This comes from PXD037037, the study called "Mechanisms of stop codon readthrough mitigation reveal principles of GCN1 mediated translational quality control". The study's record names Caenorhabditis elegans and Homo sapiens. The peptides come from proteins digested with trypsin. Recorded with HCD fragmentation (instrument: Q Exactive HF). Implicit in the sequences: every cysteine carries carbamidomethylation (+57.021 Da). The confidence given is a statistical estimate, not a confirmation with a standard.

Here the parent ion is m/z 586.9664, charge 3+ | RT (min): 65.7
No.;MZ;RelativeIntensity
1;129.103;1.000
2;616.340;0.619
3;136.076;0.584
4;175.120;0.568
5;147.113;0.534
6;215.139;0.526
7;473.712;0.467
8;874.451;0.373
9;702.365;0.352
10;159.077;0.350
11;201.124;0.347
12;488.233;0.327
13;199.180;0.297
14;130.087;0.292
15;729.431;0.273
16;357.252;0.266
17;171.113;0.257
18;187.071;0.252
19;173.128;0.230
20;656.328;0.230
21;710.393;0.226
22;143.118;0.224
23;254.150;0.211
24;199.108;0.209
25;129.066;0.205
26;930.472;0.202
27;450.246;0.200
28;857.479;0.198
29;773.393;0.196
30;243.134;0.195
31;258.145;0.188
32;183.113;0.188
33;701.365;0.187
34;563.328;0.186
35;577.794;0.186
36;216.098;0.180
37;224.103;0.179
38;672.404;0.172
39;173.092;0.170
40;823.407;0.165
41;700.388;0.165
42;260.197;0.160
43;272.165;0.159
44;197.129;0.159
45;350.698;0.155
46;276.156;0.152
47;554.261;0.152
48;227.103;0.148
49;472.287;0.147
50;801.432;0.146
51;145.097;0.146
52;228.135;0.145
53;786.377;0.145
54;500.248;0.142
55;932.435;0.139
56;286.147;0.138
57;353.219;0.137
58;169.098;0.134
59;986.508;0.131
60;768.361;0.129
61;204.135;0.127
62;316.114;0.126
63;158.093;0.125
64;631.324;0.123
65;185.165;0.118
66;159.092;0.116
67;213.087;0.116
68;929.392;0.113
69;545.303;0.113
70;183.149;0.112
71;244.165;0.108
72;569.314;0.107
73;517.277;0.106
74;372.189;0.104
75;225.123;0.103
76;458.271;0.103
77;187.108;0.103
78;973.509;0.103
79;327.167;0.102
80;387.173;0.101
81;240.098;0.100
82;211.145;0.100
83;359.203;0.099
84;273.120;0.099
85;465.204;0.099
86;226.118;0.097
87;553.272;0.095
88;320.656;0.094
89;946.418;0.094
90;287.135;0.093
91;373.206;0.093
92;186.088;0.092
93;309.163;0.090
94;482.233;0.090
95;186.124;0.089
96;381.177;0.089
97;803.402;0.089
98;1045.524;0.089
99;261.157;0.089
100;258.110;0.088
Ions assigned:
ion	m/z
y(1) +K	147.113
y(2) +L	260.197
y(3) +P	357.252
y(4) +C	517.277
y(5) +N	631.324
y(6) +A	702.365
y(7) +A	773.393
y(8) +T	874.451
y(9) +V	973.509
b(2) +QG	186.088
b(3) +S	273.120
b(4) +V	372.189
b(5) +Q	500.248
b(8) +ASQ	786.377
b(10) +VT	986.508
y(1)-18	129.103
y(1)-17	130.087
b(5)-18	482.233
b(6)-18	553.272
b(6)-17	554.261
b(8)-18	768.361
a(2)	158.093
int. QAS	287.135
Ranking:
1. QGSVQASQVTAANCPLK [99%]
Molecular formula: C72H123N23O26S
Theoretical neutral mass: 1757.8730 Da
Share of listed intensity explained: 26%
Protein: Cystatin cpi-1 (cpi-1, G5EDZ9)
Observed mass: 1757.877 Da
Residues the ladder does not order: Q1-G2, A6-Q8
Likely interfering peptide: KIEFPAPDEK/2 at m/z 587.31, with y(2) 276.156, y(4) 488.233, y(6) 656.328, y(8) 932.435, y(9) 1045.524